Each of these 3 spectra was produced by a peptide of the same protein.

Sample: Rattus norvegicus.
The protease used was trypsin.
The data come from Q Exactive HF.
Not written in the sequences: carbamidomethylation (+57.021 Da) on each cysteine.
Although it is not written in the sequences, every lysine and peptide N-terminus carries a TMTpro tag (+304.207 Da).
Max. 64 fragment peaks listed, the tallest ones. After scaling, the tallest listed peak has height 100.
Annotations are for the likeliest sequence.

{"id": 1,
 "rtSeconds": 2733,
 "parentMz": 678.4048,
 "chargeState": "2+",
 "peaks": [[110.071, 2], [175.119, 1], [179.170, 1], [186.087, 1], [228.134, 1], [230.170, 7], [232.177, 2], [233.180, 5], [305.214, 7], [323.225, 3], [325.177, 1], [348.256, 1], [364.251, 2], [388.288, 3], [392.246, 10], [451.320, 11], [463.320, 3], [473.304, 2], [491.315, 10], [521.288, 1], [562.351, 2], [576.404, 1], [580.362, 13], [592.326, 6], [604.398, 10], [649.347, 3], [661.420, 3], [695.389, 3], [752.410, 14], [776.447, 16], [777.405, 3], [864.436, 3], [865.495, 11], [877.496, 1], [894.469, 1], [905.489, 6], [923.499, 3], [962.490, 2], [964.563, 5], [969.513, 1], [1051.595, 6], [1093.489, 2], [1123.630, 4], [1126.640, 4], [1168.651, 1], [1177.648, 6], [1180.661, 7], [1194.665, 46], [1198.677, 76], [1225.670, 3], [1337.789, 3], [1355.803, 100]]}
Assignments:
y1 +K: 451.32
y2 +E: 580.36
y3 +D: 695.39
y4 +G: 752.41
y5 +L: 865.50
y6 +V: 964.56
b1 +S: 392.25
b2 +V: 491.32
b3 +L: 604.40
b4 +G: 661.42
b5 +D: 776.45
b6 +E: 905.49
y2-H2O: 562.35
b2-H2O: 473.30
a1: 364.25
a2: 463.32
a3: 576.40
a6: 877.50
p: 1355.80
whole tag: 305.21
Best hit: SVLGDEK (prob. 99%)

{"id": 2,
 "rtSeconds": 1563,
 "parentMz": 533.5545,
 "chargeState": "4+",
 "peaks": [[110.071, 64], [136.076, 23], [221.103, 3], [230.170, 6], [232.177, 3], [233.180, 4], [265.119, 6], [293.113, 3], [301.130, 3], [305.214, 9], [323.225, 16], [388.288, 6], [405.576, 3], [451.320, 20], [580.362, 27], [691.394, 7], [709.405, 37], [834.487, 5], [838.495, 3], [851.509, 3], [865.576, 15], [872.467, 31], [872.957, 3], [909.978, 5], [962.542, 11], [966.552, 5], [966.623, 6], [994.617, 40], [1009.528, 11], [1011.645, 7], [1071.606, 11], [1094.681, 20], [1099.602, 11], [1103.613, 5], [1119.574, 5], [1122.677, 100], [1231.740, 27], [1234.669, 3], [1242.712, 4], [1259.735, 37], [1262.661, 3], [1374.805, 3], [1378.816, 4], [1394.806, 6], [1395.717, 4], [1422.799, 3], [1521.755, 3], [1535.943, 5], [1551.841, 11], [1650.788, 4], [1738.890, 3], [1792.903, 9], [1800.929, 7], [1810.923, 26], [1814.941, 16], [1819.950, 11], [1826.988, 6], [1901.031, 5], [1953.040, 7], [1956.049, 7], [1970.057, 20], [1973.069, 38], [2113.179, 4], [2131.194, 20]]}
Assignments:
y1 +K: 451.32
y2 +E: 580.36
y3 +E: 709.41
y4 +Y: 872.47
y5 +H: 1009.53
b2 +QK: 865.58
b3 +E: 994.62
b4 +Q: 1122.68
b5 +H: 1259.74
b6 +Y: 1422.80
b7 +E: 1551.84
y3-H2O: 691.39
y6-H2O: 1119.57
b5-NH3: 1242.71
a3: 966.62
a4: 1094.68
a5: 1231.74
a6: 1394.81
p: 2131.19
YE-CO internal: 265.12
YE internal: 293.11
HY internal: 301.13
H immonium: 110.07
Y immonium: 136.08
whole tag: 305.21
Best hit: QKEQHYEEK (prob. 99%)

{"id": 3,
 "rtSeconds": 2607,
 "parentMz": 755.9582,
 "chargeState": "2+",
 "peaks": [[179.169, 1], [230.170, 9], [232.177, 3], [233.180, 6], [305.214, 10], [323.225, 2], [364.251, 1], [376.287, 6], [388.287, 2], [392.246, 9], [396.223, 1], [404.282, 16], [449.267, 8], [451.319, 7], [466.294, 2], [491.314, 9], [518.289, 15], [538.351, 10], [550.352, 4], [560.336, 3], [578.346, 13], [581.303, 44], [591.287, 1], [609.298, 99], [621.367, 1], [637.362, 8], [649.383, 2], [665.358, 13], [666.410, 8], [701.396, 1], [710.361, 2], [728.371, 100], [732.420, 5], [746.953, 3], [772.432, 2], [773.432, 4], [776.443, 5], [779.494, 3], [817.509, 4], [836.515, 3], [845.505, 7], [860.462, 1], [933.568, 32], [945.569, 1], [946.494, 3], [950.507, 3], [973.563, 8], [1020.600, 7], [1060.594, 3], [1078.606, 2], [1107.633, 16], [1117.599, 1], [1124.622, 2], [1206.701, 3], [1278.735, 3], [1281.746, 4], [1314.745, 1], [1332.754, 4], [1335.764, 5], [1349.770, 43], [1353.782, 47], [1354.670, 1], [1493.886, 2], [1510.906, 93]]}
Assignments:
y1 +K: 451.32
y2 +S: 538.35
y3 +Q: 666.41
y4 +L: 779.49
y5 +G: 836.52
y6 +P: 933.57
y7 +S: 1020.60
y8 +S: 1107.63
b1 +V: 404.28
b2 +S: 491.31
b3 +S: 578.35
b5 +PG: 732.42
b6 +L: 845.51
b7 +Q: 973.56
b8 +S: 1060.59
y3-NH3: 649.38
b3-H2O: 560.34
a1: 376.29
a3: 550.35
a6: 817.51
a7: 945.57
p-H2O++: 746.95
p: 1510.91
PGLQ internal: 396.22
whole tag: 305.21
Best hit: VSSPGLQSK (prob. 99%)

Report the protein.
Citron rho-interacting kinase (Cit, E9PSL7).